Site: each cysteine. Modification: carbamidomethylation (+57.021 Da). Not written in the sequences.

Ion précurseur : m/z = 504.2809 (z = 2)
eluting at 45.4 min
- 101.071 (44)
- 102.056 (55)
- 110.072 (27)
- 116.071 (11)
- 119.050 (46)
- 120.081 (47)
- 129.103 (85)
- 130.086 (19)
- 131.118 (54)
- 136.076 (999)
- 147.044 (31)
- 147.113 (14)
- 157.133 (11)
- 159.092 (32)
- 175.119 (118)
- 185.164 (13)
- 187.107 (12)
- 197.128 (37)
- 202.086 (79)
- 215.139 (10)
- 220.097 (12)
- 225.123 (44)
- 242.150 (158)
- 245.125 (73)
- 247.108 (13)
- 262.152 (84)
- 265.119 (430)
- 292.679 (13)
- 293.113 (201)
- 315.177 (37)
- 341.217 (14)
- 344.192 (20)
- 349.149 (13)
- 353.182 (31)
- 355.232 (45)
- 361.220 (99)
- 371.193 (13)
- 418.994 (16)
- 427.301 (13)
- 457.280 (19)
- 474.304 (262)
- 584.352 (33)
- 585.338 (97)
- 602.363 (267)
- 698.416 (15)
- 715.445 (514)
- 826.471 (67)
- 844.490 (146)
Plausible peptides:
1. YELQLVSR | very high, 99%
Mods: none
Molecular formula: C45H74N12O14
Calculated mass: 1006.5447 Da
Mass error: +2.5 ppm
Backbone bonds with an ion: 7 of 7
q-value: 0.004
Measured neutral mass: 1006.547 Da
Stretches of unproven order: none
Fragment annotation:
- 101.071 (44) imm(Q)
- 102.056 (55) imm(E)
- 110.072 (27) ?
- 116.071 (11) ?
- 119.050 (46) ?
- 120.081 (47) ?
- 129.103 (85) ?
- 130.086 (19) ?
- 131.118 (54) ?
- 136.076 (999) imm(Y)
- 147.044 (31) ?
- 147.113 (14) ?
- 157.133 (11) ?
- 159.092 (32) ?
- 175.119 (118) y1
- 185.164 (13) ?
- 187.107 (12) VS internal
- 197.128 (37) ?
- 202.086 (79) ?
- 215.139 (10) ?
- 220.097 (12) ?
- 225.123 (44) ?
- 242.150 (158) LQ internal
- 245.125 (73) y2-NH3
- 247.108 (13) ?
- 262.152 (84) y2
- 265.119 (430) a2
- 292.679 (13) y5-H2O++
- 293.113 (201) b2
- 315.177 (37) ?
- 341.217 (14) QLV internal
- 344.192 (20) y3-NH3
- 349.149 (13) ?
- 353.182 (31) ELQ-H2O internal
- 355.232 (45) LQL internal
- 361.220 (99) y3
- 371.193 (13) ELQ internal
- 418.994 (16) ?
- 427.301 (13) ?
- 457.280 (19) y4-NH3
- 474.304 (262) y4
- 584.352 (33) y5-H2O
- 585.338 (97) y5-NH3
- 602.363 (267) y5
- 698.416 (15) y6-NH3
- 715.445 (514) y6
- 826.471 (67) y7-H2O
- 844.490 (146) y7

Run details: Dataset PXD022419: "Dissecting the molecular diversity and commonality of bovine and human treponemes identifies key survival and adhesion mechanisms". Recorded for this sample: material: cell pellet. The proteins had been digested by trypsin. Spectra from Q Exactive.